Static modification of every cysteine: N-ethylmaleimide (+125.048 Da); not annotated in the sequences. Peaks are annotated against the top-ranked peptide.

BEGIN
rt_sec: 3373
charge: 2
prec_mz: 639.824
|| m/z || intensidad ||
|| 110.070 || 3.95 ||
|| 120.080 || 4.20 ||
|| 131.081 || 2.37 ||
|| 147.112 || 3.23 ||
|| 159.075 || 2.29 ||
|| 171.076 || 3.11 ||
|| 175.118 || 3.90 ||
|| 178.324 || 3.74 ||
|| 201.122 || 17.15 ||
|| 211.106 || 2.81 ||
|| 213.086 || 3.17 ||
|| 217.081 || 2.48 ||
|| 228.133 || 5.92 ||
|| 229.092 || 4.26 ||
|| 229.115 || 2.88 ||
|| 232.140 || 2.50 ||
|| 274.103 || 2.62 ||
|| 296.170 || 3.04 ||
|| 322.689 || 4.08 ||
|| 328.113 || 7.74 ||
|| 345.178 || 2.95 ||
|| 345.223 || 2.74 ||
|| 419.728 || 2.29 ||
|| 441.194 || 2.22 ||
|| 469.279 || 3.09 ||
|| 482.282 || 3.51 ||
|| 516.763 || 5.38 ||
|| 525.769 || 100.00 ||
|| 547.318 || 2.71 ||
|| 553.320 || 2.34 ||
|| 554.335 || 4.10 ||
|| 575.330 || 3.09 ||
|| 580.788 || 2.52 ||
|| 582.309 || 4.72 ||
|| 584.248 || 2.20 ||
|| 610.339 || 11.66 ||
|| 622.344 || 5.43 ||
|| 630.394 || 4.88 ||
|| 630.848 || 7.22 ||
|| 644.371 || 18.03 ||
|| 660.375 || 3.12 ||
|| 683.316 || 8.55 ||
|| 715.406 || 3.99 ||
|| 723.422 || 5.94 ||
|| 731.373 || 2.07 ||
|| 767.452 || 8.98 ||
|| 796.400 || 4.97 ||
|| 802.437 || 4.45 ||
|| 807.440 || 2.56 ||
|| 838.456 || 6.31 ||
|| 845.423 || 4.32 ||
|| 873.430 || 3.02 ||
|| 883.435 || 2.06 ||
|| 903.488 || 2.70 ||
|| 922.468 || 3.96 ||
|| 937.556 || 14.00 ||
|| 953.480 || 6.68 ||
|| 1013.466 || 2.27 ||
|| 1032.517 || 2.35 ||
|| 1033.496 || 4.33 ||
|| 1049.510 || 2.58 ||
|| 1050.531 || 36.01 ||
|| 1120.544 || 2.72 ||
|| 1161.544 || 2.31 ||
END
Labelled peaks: y10²⁺ (525.769) | y10 (1050.531) | a2 (201.122) | y6 (610.339) | int. PDD (328.113) | y9 (953.480) | y8 (838.456) | y7 (723.422) | y10-H2O²⁺ (516.763) | y11²⁺ (582.309) | y10-NH3 (1033.496) | imm(H) (110.070) | y1 (175.118) | y4 (482.282) | int. PD (213.086) | b2 (229.115) | b2-H2O (211.106) | y3 (345.223) | y2 (232.140) | y10-H2O (1032.517) | y5 (553.320) | y8²⁺ (419.728) | b4 (441.194)
Assignment: DLPDDLGAHLGR
Posterior probability: 99%
Chemical formula: C54H87N17O19; Explained intensity: 58%; Backbone bonds with an ion: 11 of 11; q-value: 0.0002; Peptide ends: one end was not made by the enzyme

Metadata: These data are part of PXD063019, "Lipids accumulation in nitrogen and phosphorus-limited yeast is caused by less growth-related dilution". The study covers Yarrowia lipolytica and Rhodotorula toruloides. Sample details: strain: IFO0880; material: cells; method: label-free data-dependent acquisition, Orbitrap Fusion Lumos. The digestion used trypsin. Method used for fragmentation: HCD.